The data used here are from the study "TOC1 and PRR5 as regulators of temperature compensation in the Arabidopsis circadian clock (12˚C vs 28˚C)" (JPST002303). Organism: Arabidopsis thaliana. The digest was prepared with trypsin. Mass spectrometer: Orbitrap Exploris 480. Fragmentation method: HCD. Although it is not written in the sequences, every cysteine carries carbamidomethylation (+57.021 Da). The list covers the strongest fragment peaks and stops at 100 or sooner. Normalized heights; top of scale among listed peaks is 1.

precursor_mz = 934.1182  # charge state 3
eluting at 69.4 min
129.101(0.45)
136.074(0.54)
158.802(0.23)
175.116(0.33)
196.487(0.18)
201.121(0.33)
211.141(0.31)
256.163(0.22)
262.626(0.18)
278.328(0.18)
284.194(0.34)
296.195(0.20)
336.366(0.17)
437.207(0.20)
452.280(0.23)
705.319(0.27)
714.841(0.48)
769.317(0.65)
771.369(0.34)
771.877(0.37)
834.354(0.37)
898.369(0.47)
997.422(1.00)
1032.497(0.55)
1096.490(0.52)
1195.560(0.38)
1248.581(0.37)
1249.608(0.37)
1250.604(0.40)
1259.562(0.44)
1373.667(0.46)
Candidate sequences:
1) GVVTLEEGKSAENNLYVVEGM(ox)QFDR 90%
Modifications: oxidation on M21
Formula: C120H190N32O43S
Calculated monoisotopic mass: 2799.3385 Da
Error: -2.1 ppm
Backbone bonds with an ion: 9 of 24
Precursor neutral mass: 2799.333 Da
Annotated peaks: 997.422 y8; 769.317 y6; 1032.497 y9-CH4SO; 136.074 imm Y; 1096.490 y9; 714.841 b14++; 898.369 y7; 129.101 a2; 1259.562 y10; 1195.560 y10-CH4SO; 175.116 y1; 201.121 int VT; 705.319 y6-CH4SO; 452.280 b5-H2O; 256.163 b3; 437.207 y3